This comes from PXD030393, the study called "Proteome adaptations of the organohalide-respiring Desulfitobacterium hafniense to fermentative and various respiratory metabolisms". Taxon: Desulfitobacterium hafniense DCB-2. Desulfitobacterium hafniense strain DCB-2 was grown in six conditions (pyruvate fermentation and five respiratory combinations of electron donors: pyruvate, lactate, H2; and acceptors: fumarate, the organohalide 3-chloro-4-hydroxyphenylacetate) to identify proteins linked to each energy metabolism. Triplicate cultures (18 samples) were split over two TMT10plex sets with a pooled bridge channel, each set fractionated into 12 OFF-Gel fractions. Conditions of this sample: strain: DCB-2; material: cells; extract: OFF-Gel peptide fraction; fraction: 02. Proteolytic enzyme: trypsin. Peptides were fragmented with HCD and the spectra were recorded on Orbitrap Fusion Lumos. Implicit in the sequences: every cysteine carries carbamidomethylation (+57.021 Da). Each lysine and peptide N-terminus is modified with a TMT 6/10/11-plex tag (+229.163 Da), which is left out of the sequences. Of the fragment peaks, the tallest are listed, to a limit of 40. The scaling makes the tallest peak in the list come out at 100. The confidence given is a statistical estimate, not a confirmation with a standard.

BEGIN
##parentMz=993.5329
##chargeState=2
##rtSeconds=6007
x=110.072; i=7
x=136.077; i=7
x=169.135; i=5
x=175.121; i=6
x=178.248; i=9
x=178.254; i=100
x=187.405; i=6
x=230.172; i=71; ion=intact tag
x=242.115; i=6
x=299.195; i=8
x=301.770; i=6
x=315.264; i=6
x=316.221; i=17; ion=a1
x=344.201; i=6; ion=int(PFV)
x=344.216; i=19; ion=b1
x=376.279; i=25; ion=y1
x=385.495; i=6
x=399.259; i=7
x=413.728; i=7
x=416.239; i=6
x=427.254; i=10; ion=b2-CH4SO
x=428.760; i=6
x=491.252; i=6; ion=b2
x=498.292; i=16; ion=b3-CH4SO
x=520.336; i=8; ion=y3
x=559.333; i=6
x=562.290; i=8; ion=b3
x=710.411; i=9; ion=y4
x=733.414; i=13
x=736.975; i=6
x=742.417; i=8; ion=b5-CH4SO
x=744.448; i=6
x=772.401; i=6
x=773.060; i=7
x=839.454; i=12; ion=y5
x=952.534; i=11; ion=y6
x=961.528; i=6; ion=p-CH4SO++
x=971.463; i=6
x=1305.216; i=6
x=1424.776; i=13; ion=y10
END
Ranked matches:
- NM[+15.9949]APFVELEW[+3.9949]GSK: 0.90
Mods: oxidation on M2 and oxidation to kynurenine on W10; Precursor error: +9.0 ppm; Cleavages seen: 8 of 12; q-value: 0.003; From protein: D-lactate dehydrogenase (cytochrome) (Dhaf_3228, B8G1J4); Location: 513-525; Organism: Desulfitobacterium hafniense; Neutral mass: 1985.051 Da